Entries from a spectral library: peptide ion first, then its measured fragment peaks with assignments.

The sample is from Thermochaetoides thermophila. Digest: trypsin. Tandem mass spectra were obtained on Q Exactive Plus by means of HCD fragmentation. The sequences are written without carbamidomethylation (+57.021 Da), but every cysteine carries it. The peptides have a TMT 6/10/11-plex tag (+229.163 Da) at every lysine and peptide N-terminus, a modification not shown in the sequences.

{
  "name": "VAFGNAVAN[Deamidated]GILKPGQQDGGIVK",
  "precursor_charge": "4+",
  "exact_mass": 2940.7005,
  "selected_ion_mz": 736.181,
  "peak_mz": [110.071, 136.075, 172.071, 173.466, 175.119, 230.170, 248.180, 312.176, 343.254, 359.707, 376.274, 395.225, 400.274, 433.297, 444.300, 471.348, 475.342, 543.369, 547.343, 584.359, 602.377, 604.363, 614.346, 630.380, 650.329, 702.469, 718.408, 731.426, 743.389, 755.900, 756.480, 761.452, 761.727, 762.387, 789.444, 792.976, 817.496, 818.765, 827.517, 849.013, 849.519, 858.016, 888.512, 906.058, 927.501, 934.569, 959.552, 974.509, 984.522, 992.085, 1019.100, 1027.602, 1043.536, 1061.544, 1093.537, 1096.584, 1113.574, 1129.602, 1131.596, 1142.086, 1162.587, 1227.687, 1314.735, 1316.725],
  "RelativeIntensity": [11, 12, 7, 32, 10, 35, 13, 12, 7, 8, 38, 23, 10, 6, 17, 9, 27, 6, 15, 6, 6, 14, 12, 23, 6, 24, 73, 9, 7, 6, 16, 12, 19, 13, 100, 21, 10, 10, 24, 6, 36, 22, 23, 8, 14, 18, 11, 6, 16, 36, 8, 54, 7, 6, 8, 11, 6, 11, 8, 9, 6, 44, 13, 13],
  "ion": ["", "", "GN internal", "", "", "cleaved tag", "", "", "", "", "y1+", "", "b2+", "", "", "LK internal", "y2+", "", "b3+", "", "", "b4+", "y10++", "", "", "y5+", "b5+", "", "", "", "", "a6+", "", "", "b6+", "y11++", "y6+", "", "", "b13-H2O++", "y12++", "b13++", "b7+", "y13++", "", "y14++", "b8+", "", "", "y15++", "", "y16++", "", "", "", "", "", "", "b10+", "", "", "y10+", "", ""]
}
Confidence in the match: confident

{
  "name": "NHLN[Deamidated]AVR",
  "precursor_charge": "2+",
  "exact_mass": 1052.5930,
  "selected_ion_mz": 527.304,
  "peak_mz": [110.071, 112.087, 113.071, 115.086, 143.118, 158.092, 158.136, 171.112, 173.465, 175.119, 176.159, 230.170, 248.180, 257.160, 297.681, 310.186, 316.218, 328.198, 344.212, 345.224, 355.194, 376.274, 390.713, 395.781, 414.246, 417.245, 426.250, 440.249, 443.223, 453.276, 460.251, 473.319, 481.271, 497.289, 505.309, 517.819, 518.297, 518.791, 529.283, 566.361, 573.335, 574.366, 594.355, 612.364, 616.314, 637.398, 692.355, 703.888, 708.378, 709.382, 712.397, 712.897, 717.364, 762.447, 780.419, 789.357, 800.394, 824.436, 851.492, 878.456, 879.493, 880.476, 895.473, 896.472],
  "RelativeIntensity": [7, 2, 2, 2, 3, 5, 3, 3, 6, 41, 2, 25, 22, 4, 4, 2, 3, 3, 17, 100, 9, 4, 13, 7, 3, 2, 3, 7, 6, 9, 29, 3, 26, 2, 3, 3, 8, 20, 5, 4, 6, 3, 20, 8, 3, 2, 4, 4, 3, 79, 13, 23, 4, 4, 22, 5, 2, 7, 4, 3, 9, 3, 12, 39],
  "ion": ["immonium H", "immonium R-NH3", "", "", "AV-CO internal", "y1-NH3+", "", "AV internal", "", "y1+", "", "cleaved tag", "", "y2-NH3+", "", "", "a1+", "y3-NH3+", "b1+", "y3+", "b4++", "", "b5++", "", "", "", "", "b6++", "y4-NH3+", "a2+", "y4+", "", "b2+", "", "", "", "precursor-H2O++", "precursor-NH3++", "", "a3+", "y5+", "", "b3+", "", "", "", "b4-NH3+", "", "", "b4+", "", "", "", "", "b5+", "", "", "", "a6+", "", "b6+", "", "", ""]
}
Confidence in the match: confident

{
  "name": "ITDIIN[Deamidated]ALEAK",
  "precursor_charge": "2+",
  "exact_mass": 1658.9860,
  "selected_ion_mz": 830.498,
  "peak_mz": [110.071, 120.080, 136.075, 141.102, 159.091, 169.097, 173.461, 173.470, 175.118, 176.159, 183.149, 230.169, 240.133, 244.092, 248.180, 266.149, 315.258, 326.170, 343.253, 376.274, 444.303, 447.311, 483.701, 491.301, 546.279, 559.327, 576.356, 591.313, 646.354, 672.413, 689.439, 689.891, 691.416, 760.475, 772.476, 774.418, 785.495, 788.473, 803.508, 806.364, 808.490, 821.493, 821.998, 857.483, 870.375, 875.505, 887.503, 899.515, 900.522, 971.558, 974.517, 981.474, 988.587, 1084.653, 1101.668, 1207.567, 1213.691, 1216.691, 1217.586, 1317.748, 1501.857, 1502.863, 1504.881, 1505.868],
  "RelativeIntensity": [10, 12, 9, 9, 13, 16, 7, 26, 11, 9, 9, 86, 6, 7, 33, 8, 21, 8, 33, 53, 12, 32, 7, 7, 7, 89, 12, 13, 6, 45, 16, 12, 7, 100, 9, 30, 46, 27, 7, 9, 6, 11, 15, 7, 11, 71, 33, 7, 78, 12, 10, 7, 34, 9, 28, 12, 13, 7, 8, 22, 8, 29, 12, 21],
  "ion": ["", "", "", "", "", "", "", "", "", "", "", "cleaved tag", "", "", "", "", "a1+", "", "b1+", "y1+", "b2+", "y2+", "", "", "", "b3+", "y3+", "", "", "b4+", "y4+", "", "", "y5+", "", "", "b5+", "", "", "", "", "precursor-H2O++", "precursor-H2O++ isotope", "y6-H2O+", "", "y6+", "", "", "b6+", "b7+", "", "", "y7+", "b8+", "y8+", "", "b9+", "y9+", "", "y10+", "", "", "", ""]
}
Confidence in the match: confident